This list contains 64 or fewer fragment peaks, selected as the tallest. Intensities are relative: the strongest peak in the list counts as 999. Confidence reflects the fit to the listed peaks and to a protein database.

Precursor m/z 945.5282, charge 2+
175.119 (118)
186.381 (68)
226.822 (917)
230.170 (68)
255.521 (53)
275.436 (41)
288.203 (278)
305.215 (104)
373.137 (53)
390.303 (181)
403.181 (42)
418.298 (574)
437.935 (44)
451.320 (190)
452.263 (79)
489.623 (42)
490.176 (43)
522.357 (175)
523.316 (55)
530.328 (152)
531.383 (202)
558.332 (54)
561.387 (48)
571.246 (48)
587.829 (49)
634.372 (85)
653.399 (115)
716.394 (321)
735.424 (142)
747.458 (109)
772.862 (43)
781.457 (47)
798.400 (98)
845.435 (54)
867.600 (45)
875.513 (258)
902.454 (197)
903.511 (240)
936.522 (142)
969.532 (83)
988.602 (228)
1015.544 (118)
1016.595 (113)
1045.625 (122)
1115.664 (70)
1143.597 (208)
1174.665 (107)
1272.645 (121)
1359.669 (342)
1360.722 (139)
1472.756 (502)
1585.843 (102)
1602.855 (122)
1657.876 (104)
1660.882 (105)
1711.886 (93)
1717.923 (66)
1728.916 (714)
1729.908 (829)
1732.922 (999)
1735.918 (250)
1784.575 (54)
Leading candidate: (tmtpro)-LLSEQLGEGEIELR
Match probability: 99%
Modifications: a TMTpro tag on the N-terminus
Chemical formula: C76[13C]7H141N19[15N]2O28
Monoisotopic mass: 1889.0430 Da
Precursor mass error: -0.6 ppm
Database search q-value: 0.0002
Measured neutral mass: 1889.042 Da
Order not fixed by the main ion series: G9-E10, I11-E12
Peak identities: y1 175.119, y2 288.203, y4 530.328, y6 716.394, y7 845.435, y8 902.454, y9 1015.544, y10 1143.597, y11 1272.645, y12 1359.669, y13 1472.756, b1 418.298, b2 531.383, b4 747.458, b5 875.513, b6 988.602, b7 1045.625, b8 1174.665, b10 1360.722, b12 1602.855, b12-NH3 1585.843, a1 390.303, prec-H2O++ 936.522, int. GEGE 373.137, cleaved tag 305.215
Apparently also in the isolation window: (tmtpro)-LTDTPAIVSTDADEMSTQMAK(tmtpro) (3+, m/z 945.15): y1 451.320, y2 522.357, b3 634.372, y3 653.399, b4 735.424, y4 781.457, b6 903.511, y6 969.532, b7 1016.595, b8 1115.664

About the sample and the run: Peptides were produced with trypsin as the protease. Recorded on Orbitrap Fusion Lumos.